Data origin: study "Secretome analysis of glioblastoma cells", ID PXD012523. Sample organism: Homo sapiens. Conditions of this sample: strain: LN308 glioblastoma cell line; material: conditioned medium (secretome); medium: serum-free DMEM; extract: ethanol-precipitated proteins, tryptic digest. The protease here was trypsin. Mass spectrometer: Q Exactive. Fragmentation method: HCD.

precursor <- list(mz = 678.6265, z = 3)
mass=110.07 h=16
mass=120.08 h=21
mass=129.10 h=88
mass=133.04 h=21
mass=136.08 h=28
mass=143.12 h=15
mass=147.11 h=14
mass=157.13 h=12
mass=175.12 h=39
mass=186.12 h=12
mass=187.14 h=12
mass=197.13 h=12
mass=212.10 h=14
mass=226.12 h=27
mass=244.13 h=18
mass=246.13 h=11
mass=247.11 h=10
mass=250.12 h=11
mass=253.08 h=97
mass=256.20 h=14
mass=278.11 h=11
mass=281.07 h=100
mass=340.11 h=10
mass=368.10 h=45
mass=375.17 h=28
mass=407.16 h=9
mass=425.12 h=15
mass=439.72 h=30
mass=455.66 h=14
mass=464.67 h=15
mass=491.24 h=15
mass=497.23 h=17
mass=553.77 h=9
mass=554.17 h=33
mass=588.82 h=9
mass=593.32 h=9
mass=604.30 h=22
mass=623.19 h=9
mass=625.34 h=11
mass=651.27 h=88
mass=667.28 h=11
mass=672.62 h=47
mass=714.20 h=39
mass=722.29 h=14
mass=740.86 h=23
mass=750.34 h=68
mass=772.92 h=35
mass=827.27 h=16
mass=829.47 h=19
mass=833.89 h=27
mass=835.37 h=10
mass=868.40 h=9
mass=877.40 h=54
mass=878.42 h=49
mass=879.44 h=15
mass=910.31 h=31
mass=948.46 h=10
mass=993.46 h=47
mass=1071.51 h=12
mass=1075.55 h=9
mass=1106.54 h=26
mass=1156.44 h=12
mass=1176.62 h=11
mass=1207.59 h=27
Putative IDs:
#1 C(+39.99)HSGEC(+57.02)ITLDKVC(+57.02)NMAR (0.75)
#2 none of these (0.25)
Measured neutral mass: 2032.858 Da
Peak annotations: 110.07 Imm-H | 133.04 Imm-C(cam) | 175.12 y1+ | 244.13 int DK | 253.08 a2+ | 281.07 b2+ | 340.11 a3+ | 368.10 b3+ | 425.12 b4+ | 439.72 y7++ | 455.66 b8-H2O++ | 464.67 b8++ | 491.24 y4+ | 497.23 y8++ | 553.77 y9++ | 554.17 b5+ | 604.30 y10++ | 651.27 y5+ | 672.62 p-H2O+++ | 714.20 b6+ | 740.86 y12++ | 750.34 y6+ | 827.27 b7+ | 833.89 y14++ | 868.40 y15-H2O++ | 877.40 y15++ | 910.31 b8-H2O+ | 993.46 y8+ | 1106.54 y9+ | 1156.44 b10+ | 1207.59 y10+